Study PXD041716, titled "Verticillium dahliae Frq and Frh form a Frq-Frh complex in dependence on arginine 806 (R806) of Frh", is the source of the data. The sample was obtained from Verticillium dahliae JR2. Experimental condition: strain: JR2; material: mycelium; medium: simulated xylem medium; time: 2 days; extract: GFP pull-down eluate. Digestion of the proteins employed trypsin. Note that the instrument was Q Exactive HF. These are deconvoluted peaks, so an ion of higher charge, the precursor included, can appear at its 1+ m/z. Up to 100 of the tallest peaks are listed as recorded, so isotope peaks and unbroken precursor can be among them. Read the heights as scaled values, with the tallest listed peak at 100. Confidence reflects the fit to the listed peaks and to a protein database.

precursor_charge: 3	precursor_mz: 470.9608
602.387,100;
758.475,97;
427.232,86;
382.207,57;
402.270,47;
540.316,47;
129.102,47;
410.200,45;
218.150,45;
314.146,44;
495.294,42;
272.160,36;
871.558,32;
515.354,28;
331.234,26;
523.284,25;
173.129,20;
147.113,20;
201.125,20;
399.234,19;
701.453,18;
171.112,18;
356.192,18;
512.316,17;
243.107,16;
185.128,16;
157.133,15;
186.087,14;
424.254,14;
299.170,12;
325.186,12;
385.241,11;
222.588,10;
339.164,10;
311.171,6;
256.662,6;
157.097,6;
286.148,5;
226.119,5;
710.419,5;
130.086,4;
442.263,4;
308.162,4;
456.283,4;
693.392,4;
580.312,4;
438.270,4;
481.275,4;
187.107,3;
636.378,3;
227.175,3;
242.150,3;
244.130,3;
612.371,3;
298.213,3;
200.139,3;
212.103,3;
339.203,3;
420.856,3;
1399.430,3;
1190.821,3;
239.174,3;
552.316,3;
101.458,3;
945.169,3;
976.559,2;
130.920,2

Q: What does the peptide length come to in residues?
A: Residue count: 15.

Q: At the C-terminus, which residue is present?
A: Lysine [K].

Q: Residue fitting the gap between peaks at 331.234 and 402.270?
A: The residue matching the gap of 71.036 is alanine (A), residue mass 71.037.

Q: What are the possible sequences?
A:
1) LGANAILGVSLAIAK [high]

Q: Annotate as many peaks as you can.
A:
- 602.387: y6
- 758.475: y8
- 427.232: b5
- 402.270: y4
- 540.316: b6
- 129.102: y1-18
- 410.200: b5-17
- 218.150: y2
- 314.146: int GANA
- 272.160: int SLA
- 871.558: y9
- 515.354: y5
- 331.234: y3
- 523.284: b6-17
- 147.113: y1
- 201.125: y2-17
- 399.234: a5
- 701.453: y7
- 171.112: b2
- 356.192: b4
- 512.316: a6
- 243.107: int GAN
- 185.128: int AI
- 157.133: int AI-28
- 186.087: int AN
- 299.170: int NAI
- 385.241: y4-17
- 339.164: b4-17
- 157.097: int GV
- 226.119: int GVS-18
- 710.419: b8
- 130.086: y1-17
- 693.392: b8-17
- 187.107: int VS
- 636.378: b7-17
- 227.175: int IL
- 242.150: b3
- 244.130: int GVS
- 612.371: y13-17^2
- 298.213: int AIL
- 200.139: y2-18

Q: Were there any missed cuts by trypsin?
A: Missed sites: 0.

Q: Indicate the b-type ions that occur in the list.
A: b2, b3, b4, b5, b6 and b8.

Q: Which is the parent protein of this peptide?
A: Enolase (BJF96_g7533, A0A2J8FR21), residues 106 to 120.